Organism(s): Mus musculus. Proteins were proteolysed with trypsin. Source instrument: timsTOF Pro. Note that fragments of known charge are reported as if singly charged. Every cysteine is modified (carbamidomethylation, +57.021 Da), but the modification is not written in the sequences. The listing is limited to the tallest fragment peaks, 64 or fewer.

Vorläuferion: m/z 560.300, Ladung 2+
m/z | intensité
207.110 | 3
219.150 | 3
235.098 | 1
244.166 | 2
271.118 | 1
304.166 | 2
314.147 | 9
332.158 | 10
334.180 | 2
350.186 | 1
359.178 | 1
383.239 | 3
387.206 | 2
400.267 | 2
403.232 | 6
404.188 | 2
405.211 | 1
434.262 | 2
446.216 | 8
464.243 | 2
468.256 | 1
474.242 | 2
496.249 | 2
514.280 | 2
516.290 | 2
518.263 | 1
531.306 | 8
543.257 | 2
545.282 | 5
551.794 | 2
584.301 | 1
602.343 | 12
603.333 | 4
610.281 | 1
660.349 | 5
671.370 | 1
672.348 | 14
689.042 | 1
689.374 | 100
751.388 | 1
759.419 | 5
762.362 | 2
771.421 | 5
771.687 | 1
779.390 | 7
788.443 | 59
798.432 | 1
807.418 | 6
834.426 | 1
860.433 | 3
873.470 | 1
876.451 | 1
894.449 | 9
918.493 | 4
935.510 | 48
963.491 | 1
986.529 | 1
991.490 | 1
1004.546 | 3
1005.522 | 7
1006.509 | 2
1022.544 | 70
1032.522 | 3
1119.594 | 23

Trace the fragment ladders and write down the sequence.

From precursor m/z 560.300 and charge 2+, the neutral mass comes to 1118.585 Da.

y series (read from the C-terminus; start 19.018, water plus a proton):
y2 244.166: +225.148 = possibly K + P
y3 400.267: +156.101 = R
y4 531.306: +131.039 = M
y5 602.343: +71.037 = A
y6 689.374: +87.031 = S
y7 788.443: +99.069 = V
y8 935.510: +147.067 = F
y9 1022.544: +87.034 = S
Last y ion to whole peptide (MH+): 97.05 = P

b series | from N-terminus | start H+ (1.007):
b ion 332.158: +331.151 = an unresolved gap
b ion 518.263: +186.105 = possibly S + V

Together the steps give PSFVSAMR[gap 225.148], with each open stretch written as its mass.

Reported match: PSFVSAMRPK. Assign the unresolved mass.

PK accounts for the 225.148 gap (calc. 225.148).
The whole peptide comes to 1118.591 Da, against 1118.585 measured.

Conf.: near certain, 99%
Fragment annotation:
689.374: y6
1022.544: y9
788.443: y7
935.510: y8
1119.594: parent
672.348: y6-NH3
602.343: y5
332.158: b3
314.147: b3-H2O
446.216: internal-SAMR
531.306: y4
1005.522: y9-NH3
771.421: y7-NH3
918.493: y8-NH3
383.239: y3-NH3
551.794: parent-NH3++
514.280: y4-NH3
400.267: y3
304.166: a3
244.166: y2
518.263: b5
468.256: y8++
405.211: internal-FVSA
671.370: y6-H2O